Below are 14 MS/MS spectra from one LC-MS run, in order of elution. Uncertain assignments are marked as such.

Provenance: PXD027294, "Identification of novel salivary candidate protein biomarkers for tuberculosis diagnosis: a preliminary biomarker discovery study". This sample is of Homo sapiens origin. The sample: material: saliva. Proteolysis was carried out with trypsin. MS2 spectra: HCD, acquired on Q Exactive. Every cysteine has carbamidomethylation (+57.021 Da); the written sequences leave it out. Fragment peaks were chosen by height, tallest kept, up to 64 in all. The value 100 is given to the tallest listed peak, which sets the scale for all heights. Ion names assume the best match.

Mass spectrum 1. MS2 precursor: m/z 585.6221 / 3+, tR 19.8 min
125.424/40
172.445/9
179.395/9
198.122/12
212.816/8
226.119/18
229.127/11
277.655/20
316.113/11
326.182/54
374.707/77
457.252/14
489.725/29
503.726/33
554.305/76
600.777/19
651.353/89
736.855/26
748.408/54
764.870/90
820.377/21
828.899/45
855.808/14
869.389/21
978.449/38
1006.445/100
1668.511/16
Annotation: none made
Peptide: no reliable match
Precursor neutral mass: 1753.844 Da

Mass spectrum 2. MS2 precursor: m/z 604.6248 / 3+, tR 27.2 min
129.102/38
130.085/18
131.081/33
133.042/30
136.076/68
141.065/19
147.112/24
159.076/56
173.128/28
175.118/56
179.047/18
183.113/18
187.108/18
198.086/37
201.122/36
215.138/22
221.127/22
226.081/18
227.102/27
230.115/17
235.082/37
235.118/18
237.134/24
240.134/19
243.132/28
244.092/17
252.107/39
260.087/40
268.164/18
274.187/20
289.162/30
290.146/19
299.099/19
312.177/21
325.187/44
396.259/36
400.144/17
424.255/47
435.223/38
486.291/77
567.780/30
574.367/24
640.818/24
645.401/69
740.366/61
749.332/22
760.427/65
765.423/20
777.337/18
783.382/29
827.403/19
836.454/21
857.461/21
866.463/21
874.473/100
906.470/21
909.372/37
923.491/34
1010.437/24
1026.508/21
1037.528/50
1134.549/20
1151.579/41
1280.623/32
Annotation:
y1 +R: 175.118
y2 +D: 290.146
b8: 1037.528
b9 +N: 1151.579
b9-NH3: 1134.549
b9-NH3^2: 567.780
a1: 129.102
imm. C(cam): 133.042
Peptide: (carb)-LGEKLHRCNQNEDR, 0.25 / LGEK(carb)LHRCNQNEDR, 0.05 / something else, 0.70
Precursor neutral mass: 1810.853 Da

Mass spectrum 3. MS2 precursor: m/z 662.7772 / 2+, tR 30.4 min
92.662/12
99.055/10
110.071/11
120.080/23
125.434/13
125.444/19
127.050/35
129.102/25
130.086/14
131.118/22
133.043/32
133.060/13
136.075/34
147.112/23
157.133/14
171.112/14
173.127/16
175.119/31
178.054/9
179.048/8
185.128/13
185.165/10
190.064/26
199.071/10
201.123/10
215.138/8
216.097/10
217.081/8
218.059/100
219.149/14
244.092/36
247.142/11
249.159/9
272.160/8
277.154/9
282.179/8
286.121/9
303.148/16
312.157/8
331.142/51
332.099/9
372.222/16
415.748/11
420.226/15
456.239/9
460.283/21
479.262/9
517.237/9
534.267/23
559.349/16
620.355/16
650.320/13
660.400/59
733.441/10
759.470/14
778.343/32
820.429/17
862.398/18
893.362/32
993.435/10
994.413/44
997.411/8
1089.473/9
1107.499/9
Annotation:
y1 +K: 147.112
y3 +CL: 420.226
y4 +N: 534.267
y6 +N(deam)E: 778.343
y7 +D: 893.362
y8 +T: 994.413
y9 +L: 1107.499
b2 +CG: 218.059
b3 +L: 331.142
y1-H2O: 129.102
y1-NH3: 130.086
y4-NH3: 517.237
a1: 133.043
a2: 190.064
a3: 303.148
internal GLT: 272.160
Peptide: CGLTDN(deam)ENCLK, 0.90
Modified residues: deamidation on N6
Intensity explained: 39%
Precursor neutral mass: 1323.540 Da

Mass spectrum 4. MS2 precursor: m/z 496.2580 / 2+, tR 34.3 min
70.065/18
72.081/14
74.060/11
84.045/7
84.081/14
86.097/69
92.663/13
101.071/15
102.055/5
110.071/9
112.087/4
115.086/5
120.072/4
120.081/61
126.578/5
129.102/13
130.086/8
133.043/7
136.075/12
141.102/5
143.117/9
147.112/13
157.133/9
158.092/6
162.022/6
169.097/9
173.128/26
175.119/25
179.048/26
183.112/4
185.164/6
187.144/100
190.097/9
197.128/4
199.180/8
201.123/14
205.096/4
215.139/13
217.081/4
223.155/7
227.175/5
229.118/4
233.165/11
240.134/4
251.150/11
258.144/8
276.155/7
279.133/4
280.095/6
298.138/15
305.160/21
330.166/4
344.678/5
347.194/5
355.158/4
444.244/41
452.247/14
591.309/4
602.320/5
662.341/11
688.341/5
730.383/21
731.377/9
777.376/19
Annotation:
y1 +K: 147.112
y2 +E: 276.155
y3 +A: 347.194
y4 +P: 444.244
y5 +F: 591.309
y1-H2O: 129.102
y1-NH3: 130.086
y2-H2O: 258.144
y3-NH3: 330.166
a2: 157.133
internal PAE: 298.138
imm. P: 70.065
imm. E-H2O: 84.045
imm. K-NH3: 84.081
imm. L/I: 86.097
imm. E: 102.055
imm. F: 120.081
Peptide: LASEFPAEK, 0.80 / LSAEFPAEK, 0.05 / something else, 0.15
Precursor neutral mass: 990.501 Da

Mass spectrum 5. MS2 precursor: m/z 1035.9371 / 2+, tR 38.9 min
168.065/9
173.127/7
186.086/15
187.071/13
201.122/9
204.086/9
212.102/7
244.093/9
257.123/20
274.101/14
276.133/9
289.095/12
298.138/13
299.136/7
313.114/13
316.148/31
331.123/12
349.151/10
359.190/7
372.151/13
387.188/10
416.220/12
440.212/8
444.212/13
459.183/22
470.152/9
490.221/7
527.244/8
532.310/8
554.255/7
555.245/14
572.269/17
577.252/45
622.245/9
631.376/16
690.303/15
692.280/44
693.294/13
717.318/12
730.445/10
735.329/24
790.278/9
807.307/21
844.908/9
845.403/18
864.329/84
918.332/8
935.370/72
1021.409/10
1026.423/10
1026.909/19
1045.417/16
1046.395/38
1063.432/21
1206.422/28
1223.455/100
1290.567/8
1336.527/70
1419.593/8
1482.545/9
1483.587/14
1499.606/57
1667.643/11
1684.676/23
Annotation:
y4: 490.221
y5 +S: 577.252
y6 +D: 692.280
y7 +D: 807.307
y8 +G: 864.329
y9 +A: 935.370
y10 +Q: 1063.432
y11 +C: 1223.455
y12 +L: 1336.527
y13 +Y: 1499.606
y15 +GQ: 1684.676
b2 +LS: 201.122
b3 +D: 316.148
b4 +A: 387.188
b5 +G: 444.212
b6 +Q: 572.269
b7 +Y: 735.329
y7-NH3: 790.278
y9-NH3: 918.332
y9-H2O^2: 459.183
y10-H2O: 1045.417
y10-NH3: 1046.395
y11-NH3: 1206.422
y15-NH3: 1667.643
b3-H2O: 298.138
b6-H2O: 554.255
b6-NH3: 555.245
b7-H2O: 717.318
a2: 173.127
a4: 359.190
internal GQ: 186.086
internal DA: 187.071
internal DAG: 244.093
internal AGQ: 257.123
internal SDA: 274.101
internal CQ: 289.095
internal SDAG: 331.123
internal GQY: 349.151
internal DAGQ: 372.151
Peptide: LSDAGQYLCQAGDDSNS(fo)NK, 0.80 / LSDAGQYLCQAGDDS(fo)NSNK, 0.05 / something else, 0.15
Precursor neutral mass: 2069.860 Da

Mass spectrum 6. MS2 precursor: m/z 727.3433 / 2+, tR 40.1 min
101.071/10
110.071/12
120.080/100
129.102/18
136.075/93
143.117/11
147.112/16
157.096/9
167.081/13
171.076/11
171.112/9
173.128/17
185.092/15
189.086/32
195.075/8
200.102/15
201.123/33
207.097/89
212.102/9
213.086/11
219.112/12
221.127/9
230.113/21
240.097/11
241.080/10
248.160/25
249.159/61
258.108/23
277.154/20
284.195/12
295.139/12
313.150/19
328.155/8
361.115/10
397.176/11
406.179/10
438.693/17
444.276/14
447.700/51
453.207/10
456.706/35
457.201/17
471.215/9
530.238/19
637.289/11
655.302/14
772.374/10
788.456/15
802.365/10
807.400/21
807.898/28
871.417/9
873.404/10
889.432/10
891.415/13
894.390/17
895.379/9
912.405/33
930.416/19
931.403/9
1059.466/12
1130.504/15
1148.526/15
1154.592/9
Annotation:
y2 +TS: 207.097
b2 +QE: 258.108
b9: 930.416
b11 +FA: 1148.526
y2-H2O: 189.086
b2-H2O: 240.097
b2-NH3: 241.080
b9-H2O: 912.405
b10-H2O: 1059.466
b11-H2O: 1130.504
a1: 101.071
a2: 230.113
internal PSQ-H2O: 295.139
internal PSQ: 313.150
imm. F: 120.080
Peptide: QEPSQGTTTFAVTS, 0.80 / something else, 0.20
Precursor neutral mass: 1452.672 Da

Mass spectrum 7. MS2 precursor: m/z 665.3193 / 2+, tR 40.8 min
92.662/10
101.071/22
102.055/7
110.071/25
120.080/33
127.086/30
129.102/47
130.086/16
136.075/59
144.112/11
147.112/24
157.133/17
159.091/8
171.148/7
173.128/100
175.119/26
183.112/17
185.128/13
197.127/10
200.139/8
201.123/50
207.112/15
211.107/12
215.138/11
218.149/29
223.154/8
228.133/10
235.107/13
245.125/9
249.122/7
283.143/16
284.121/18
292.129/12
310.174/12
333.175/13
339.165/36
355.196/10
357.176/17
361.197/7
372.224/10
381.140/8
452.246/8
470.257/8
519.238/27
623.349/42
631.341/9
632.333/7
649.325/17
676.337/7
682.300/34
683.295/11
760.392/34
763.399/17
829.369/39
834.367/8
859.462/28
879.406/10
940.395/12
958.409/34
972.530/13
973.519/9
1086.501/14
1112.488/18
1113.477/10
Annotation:
y1 +K: 147.112
y2 +A: 218.149
y3 +D: 333.175
y5 +GE: 519.238
y6 +Y: 682.300
y7 +F: 829.369
y8 +E: 958.409
b2 +SL: 201.123
b3 +K(carb): 372.224
b9: 1112.488
y1-H2O: 129.102
y1-NH3: 130.086
y2-H2O: 200.139
y8-H2O: 940.395
b2-H2O: 183.112
b3-NH3: 355.196
a2: 173.128
imm. E: 102.055
imm. F: 120.080
imm. Y: 136.075
Peptide: SLK(carb)EFYGEDAK, 0.60 / (carb)-SLKEFYGEDAK, 0.30
Precursor neutral mass: 1328.624 Da

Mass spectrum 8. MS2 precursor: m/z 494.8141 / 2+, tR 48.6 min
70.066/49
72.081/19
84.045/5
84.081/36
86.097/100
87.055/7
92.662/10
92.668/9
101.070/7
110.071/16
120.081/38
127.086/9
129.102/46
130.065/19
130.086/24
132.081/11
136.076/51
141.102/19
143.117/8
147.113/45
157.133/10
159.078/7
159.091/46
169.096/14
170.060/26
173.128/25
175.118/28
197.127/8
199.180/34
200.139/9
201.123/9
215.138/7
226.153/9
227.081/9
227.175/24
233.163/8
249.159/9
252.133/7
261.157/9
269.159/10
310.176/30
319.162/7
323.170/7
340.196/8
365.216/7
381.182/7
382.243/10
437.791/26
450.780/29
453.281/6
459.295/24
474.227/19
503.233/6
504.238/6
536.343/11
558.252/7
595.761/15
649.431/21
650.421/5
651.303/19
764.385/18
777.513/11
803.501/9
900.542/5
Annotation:
y1 +K: 147.113
y2 +Y: 310.176
y4 +LI: 536.343
y5 +L: 649.431
y7^2 +PK(carb): 459.295
b2 +AP: 169.096
b3 +K(carb): 340.196
b4 +L: 453.281
y1-H2O: 129.102
y1-NH3: 130.086
y6-NH3: 803.501
y7-NH3^2: 450.780
b3-NH3: 323.170
a2: 141.102
internal PK(carb)L: 382.243
imm. P: 70.066
imm. K-NH3: 84.081
imm. L/I: 86.097
imm. Y: 136.076
Peptide: APK(carb)LLIYK, 0.85 / (carb)-APKLLIYK, 0.05
Modified residues: carbamylation on K3
Intensity explained: 47%
Precursor neutral mass: 987.614 Da

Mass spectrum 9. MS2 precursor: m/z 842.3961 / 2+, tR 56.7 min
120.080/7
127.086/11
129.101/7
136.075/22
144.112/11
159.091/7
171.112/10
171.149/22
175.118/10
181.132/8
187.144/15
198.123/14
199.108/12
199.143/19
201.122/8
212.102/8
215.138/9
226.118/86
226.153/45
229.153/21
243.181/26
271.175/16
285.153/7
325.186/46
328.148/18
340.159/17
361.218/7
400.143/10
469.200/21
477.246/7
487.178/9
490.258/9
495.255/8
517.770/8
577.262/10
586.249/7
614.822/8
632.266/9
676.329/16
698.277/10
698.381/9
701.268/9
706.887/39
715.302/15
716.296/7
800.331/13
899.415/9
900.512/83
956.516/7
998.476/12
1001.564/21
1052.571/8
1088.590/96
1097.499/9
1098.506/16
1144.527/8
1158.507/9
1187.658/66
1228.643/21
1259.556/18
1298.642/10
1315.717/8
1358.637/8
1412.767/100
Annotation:
b2 +VV: 199.143
b6: 676.329
b10: 1144.527
b2-H2O: 181.132
b9-NH3: 998.476
a2: 171.149
imm. F: 120.080
imm. Y: 136.075
Peptide: VVESNFPNQEYTLGS, 0.45 / something else, 0.55
Precursor neutral mass: 1682.778 Da

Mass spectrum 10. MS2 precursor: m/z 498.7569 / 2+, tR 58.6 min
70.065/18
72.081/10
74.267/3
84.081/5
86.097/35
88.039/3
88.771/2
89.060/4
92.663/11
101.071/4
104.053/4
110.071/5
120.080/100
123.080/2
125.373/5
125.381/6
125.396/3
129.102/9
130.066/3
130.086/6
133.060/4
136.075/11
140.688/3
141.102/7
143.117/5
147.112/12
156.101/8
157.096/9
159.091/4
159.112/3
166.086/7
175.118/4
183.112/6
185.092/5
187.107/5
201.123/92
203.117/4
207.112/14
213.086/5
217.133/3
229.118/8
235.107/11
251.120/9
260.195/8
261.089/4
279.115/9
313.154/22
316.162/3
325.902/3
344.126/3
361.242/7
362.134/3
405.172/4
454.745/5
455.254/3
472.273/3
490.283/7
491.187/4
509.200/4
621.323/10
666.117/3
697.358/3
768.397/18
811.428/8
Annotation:
y1 +K: 147.112
y2 +L: 260.195
y3 +T: 361.242
y4 +E: 490.283
y5 +M: 621.323
y6 +F: 768.397
b2 +DI: 229.118
y1-H2O: 129.102
y1-NH3: 130.086
y4-H2O: 472.273
a1: 88.039
a2: 201.123
internal FM-CO: 251.120
internal ME: 261.089
internal FM: 279.115
internal MET-H2O: 344.126
internal MET: 362.134
internal FMET: 509.200
imm. K-NH3: 84.081
imm. L/I: 86.097
imm. M: 104.053
imm. F: 120.080
Peptide: DIFMETLK, 0.99
Modified residues: none
Intensity explained: 59%
Precursor neutral mass: 995.499 Da
Cleavage: one end was not made by the enzyme

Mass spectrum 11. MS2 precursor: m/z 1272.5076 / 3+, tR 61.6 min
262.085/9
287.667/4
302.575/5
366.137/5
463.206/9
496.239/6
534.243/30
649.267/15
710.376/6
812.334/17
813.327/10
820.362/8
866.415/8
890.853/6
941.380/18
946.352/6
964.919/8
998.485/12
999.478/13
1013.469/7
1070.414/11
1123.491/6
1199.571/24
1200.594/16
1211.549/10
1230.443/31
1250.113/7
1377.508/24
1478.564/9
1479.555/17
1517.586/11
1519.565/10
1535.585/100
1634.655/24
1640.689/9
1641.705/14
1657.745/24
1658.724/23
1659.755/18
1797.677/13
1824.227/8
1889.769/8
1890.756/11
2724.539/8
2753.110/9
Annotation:
y3 +CQR: 463.206
y4 +A: 534.243
y5 +D: 649.267
y6 +Y: 812.334
y7 +E: 941.380
y8 +E: 1070.414
y9 +C: 1230.443
y10 +F: 1377.508
y11 +T: 1478.564
y12 +G: 1535.585
y13 +V: 1634.655
b2 +CT: 262.085
b10: 1123.491
y12-H2O: 1517.586
y14-NH3^2: 890.853
Peptide: CTTKPSEATFSCTCEEQYVGTFCEEYDACQR isolated at M+1, 0.90
Modified residues: only the fixed ones
Intensity explained: 50%
Precursor neutral mass: 3814.501 Da (M+1 peak)

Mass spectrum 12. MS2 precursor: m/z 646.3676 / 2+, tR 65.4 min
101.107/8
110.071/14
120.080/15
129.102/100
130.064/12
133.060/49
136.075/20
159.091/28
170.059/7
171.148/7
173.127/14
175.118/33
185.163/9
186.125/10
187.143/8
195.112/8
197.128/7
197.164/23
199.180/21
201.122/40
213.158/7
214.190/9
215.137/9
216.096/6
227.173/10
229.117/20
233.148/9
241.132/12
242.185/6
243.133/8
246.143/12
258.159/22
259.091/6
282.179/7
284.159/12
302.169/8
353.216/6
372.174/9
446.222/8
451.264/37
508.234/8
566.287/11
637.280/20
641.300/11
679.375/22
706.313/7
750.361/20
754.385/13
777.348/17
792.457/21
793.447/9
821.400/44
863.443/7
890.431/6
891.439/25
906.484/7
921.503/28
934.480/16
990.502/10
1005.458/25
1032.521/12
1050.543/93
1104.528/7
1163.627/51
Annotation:
y1 +R: 175.118
y3 +YL: 451.264
y4 +D: 566.287
y5 +L: 679.375
y6 +I: 792.457
y7 +E: 921.503
y8 +E: 1050.543
y9 +I: 1163.627
b2 +KI: 242.185
y8-H2O: 1032.521
b3-H2O: 353.216
a1: 101.107
a2: 214.190
internal IEE: 372.174
imm. Y: 136.075
Peptide: KIEEILDYLR, 0.99
Modified residues: none
Intensity explained: 32%
Precursor neutral mass: 1290.721 Da
Cleavage: one end was not made by the enzyme

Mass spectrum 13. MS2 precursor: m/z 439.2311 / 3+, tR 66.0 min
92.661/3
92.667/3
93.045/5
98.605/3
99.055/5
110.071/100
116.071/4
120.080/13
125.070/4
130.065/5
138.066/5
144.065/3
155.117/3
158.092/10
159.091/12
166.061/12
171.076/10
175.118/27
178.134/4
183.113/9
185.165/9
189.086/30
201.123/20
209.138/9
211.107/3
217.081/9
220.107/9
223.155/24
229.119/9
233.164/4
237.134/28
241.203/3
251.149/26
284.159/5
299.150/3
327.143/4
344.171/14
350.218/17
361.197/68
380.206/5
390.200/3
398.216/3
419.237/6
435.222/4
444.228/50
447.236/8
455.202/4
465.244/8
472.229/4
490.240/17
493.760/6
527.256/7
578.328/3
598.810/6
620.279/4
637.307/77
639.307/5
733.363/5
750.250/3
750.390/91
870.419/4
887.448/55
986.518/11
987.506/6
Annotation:
y1 +R: 175.118
y2 +W: 361.197
y3 +E: 490.240
y4 +F: 637.307
y5 +L: 750.390
y6 +H: 887.448
y6^2: 444.228
y7 +V: 986.518
y7^2: 493.760
b2 +TS(fo): 217.081
y1-NH3: 158.092
y2-NH3: 344.171
y3-H2O: 472.229
y4-NH3: 620.279
y5-NH3: 733.363
y6-NH3: 870.419
y6-H2O^2: 435.222
y9-H2O^2: 598.810
a2: 189.086
internal S(fo)I-CO: 201.123
internal VH-CO: 209.138
internal S(fo)I-H2O: 211.107
internal HL-CO: 223.155
internal S(fo)I: 229.119
internal VH: 237.134
internal HL: 251.149
internal IVH: 350.218
internal LFE: 390.200
internal HLF: 398.216
internal S(fo)IVH: 465.244
internal HLFE: 527.256
imm. H: 110.071
imm. F: 120.080
imm. W: 159.091
Peptide: TS(fo)IVHLFEWR, 0.35 / T(fo)SIVHLFEWR, 0.25 / (fo)-TSIVHLFEWR, 0.25 / something else, 0.15
Precursor neutral mass: 1314.671 Da

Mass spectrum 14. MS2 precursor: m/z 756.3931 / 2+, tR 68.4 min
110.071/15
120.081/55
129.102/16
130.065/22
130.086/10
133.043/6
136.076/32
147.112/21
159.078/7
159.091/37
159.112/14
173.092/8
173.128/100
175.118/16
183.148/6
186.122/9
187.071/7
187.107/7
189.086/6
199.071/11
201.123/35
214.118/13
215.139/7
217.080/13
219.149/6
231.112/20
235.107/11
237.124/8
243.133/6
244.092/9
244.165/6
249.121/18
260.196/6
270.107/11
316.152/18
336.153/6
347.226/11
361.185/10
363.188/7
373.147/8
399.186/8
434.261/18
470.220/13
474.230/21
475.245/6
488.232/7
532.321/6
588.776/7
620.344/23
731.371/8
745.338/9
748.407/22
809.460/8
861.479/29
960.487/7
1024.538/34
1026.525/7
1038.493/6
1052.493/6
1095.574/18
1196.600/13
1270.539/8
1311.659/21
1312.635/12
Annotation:
y1 +K: 147.112
y2 +L: 260.196
y3 +S: 347.226
y4 +S: 434.261
y5 +W: 620.344
y6 +Q: 748.407
y7 +L: 861.479
y8 +Y: 1024.538
y9 +A: 1095.574
y11 +S(fo)T: 1311.659
b2 +SI: 201.123
b3 +S(fo): 316.152
b5 +TA: 488.232
y1-H2O: 129.102
y1-NH3: 130.086
y6-NH3: 731.371
b4-H2O: 399.186
b5-H2O: 470.220
a2: 173.128
internal TA: 173.092
internal S(fo)T-CO: 189.086
internal S(fo)T-H2O: 199.071
internal S(fo)T: 217.080
internal AY: 235.107
internal TAY: 336.153
internal WSSL: 474.230
imm. Y: 136.076
imm. W: 159.091
Peptide: SIS(fo)TAYLQWSSLK, 0.80 / SIST(fo)AYLQWSSLK, 0.05
Precursor neutral mass: 1510.772 Da